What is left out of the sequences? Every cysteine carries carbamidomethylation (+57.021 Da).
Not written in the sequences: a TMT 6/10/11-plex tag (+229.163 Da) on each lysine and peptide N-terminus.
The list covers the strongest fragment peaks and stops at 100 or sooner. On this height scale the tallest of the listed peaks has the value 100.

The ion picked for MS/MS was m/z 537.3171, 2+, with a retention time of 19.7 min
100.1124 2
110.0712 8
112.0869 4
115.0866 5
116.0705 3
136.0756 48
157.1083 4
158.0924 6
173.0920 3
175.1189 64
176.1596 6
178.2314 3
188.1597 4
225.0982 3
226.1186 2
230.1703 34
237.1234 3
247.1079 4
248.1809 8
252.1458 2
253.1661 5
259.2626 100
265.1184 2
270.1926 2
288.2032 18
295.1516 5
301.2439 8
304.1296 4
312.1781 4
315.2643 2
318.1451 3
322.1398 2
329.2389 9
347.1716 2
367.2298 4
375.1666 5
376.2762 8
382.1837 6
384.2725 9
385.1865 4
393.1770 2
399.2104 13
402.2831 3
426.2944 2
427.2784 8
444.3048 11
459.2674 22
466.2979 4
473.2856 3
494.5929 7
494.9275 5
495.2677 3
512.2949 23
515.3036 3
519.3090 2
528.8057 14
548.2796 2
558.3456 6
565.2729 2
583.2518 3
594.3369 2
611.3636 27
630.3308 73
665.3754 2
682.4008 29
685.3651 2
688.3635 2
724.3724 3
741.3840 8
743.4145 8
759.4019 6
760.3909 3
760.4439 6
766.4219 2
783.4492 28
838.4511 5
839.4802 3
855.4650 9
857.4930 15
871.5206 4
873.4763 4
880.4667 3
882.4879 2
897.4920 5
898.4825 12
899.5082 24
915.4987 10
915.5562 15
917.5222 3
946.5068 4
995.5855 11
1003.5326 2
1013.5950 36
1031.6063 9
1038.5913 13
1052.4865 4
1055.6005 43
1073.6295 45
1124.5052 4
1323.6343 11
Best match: VEGDLRR [80%]
Precursor neutral mass: 1072.620 Da
Peak labels: b4 at 630.3308 | y1 at 175.1189 | parent at 1073.6295 | tag ion at 230.1703 | b6 at 899.5082 | parent-NH3++ at 528.8057 | y3 at 444.3048 | b1 at 329.2389 | a1 at 301.2439 | b5 at 743.4145 | y3-NH3 at 427.2784 | y1-NH3 at 158.0924 | Imm-R-NH3 at 112.0869 | a6 at 871.5206 | y1-H2O at 157.1083 | b3 at 515.3036 | b6-NH3 at 882.4879 | y3-H2O at 426.2944

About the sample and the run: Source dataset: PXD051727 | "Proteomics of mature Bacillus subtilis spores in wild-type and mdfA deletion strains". Sample: Bacillus subtilis PY79. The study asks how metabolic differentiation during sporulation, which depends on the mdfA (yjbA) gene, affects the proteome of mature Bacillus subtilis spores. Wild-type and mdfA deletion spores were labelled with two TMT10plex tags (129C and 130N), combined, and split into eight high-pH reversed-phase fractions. Recorded for this sample: strain: PY79; material: mature spores; extract: high pH reversed-phase peptide fraction; fraction: 2. Protease for the digest: trypsin. Instrument = Orbitrap Fusion.